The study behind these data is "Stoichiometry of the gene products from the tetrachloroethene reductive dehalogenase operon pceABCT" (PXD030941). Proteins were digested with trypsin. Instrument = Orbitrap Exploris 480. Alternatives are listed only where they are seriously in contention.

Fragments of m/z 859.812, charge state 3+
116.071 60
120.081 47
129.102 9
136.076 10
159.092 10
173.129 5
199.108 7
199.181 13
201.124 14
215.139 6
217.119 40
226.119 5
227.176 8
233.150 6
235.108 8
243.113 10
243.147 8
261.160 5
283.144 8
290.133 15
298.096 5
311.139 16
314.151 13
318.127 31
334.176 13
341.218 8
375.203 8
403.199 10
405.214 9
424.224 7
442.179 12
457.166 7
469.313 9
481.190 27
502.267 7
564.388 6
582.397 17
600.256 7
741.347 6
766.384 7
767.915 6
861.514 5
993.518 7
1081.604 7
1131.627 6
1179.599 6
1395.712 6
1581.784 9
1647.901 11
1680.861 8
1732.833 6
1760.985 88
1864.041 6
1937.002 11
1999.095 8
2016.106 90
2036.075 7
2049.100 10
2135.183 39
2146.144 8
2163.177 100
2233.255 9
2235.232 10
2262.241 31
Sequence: IINKLWNIFGERYIPTGFVVTP
P(correct): 99%
Modified residues: none
Theoretical neutral mass: 2576.4155 Da
Matched intensity: 68%
Bond coverage: 11 of 21
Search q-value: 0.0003
Residues whose order the peaks leave open: W6-Y13, P15-G17
Ions assigned:
116.071  y1+
217.119  y2+
227.176  b2+
341.218  b3+
469.313  b4+
582.397  b5+
1647.901  b13+
1760.985  b14+
2016.106  b17+
2163.177  b18+
2262.241  b19+
1131.627  b19++
199.108  y2-H2O+
564.388  b5-H2O+
1999.095  b17-NH3+
2146.144  b18-NH3+
199.181  a2+
2135.183  a18+
173.129  internal-VT-CO
201.124  internal-VT
243.147  internal-NK
261.160  internal-IF
375.203  internal-NIF
403.199  internal-PTGF
405.214  internal-TGFV
502.267  internal-PTGFV
120.081  imm F
136.076  imm Y
159.092  imm W